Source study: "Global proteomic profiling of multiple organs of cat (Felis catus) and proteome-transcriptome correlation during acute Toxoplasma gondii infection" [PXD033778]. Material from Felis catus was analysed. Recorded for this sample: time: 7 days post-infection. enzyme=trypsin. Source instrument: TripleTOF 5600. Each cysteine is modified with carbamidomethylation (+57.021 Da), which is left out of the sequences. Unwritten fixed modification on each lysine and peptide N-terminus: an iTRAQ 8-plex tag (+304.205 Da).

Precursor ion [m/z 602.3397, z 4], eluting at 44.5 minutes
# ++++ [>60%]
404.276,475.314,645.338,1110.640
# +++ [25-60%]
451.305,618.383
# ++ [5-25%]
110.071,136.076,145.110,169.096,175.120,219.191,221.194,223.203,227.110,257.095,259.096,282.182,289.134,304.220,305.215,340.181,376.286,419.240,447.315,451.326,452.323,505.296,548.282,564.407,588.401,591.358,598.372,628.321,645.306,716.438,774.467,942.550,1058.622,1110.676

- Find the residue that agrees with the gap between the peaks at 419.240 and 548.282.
  Difference 129.042, in line with glutamate (E) (residue mass 129.043).

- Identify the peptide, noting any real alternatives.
  VAIQLNDTHPALAIPELMR (prob. 0.99)

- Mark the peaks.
  y1 175.120
y3 419.240
y4 548.282
y5 645.338
y8 942.550
y10 1110.640
b1 404.276
b2 475.314
b3 588.401
b7 1058.622
y2-NH3 289.134
y5-NH3 628.321
a1 376.286
a2 447.315
internal PA 169.096
internal PAL 282.182
imm H 110.071
intact tag 305.215

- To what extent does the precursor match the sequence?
  Taking 602.3425 as the calculated m/z, the error equals -4.6 ppm.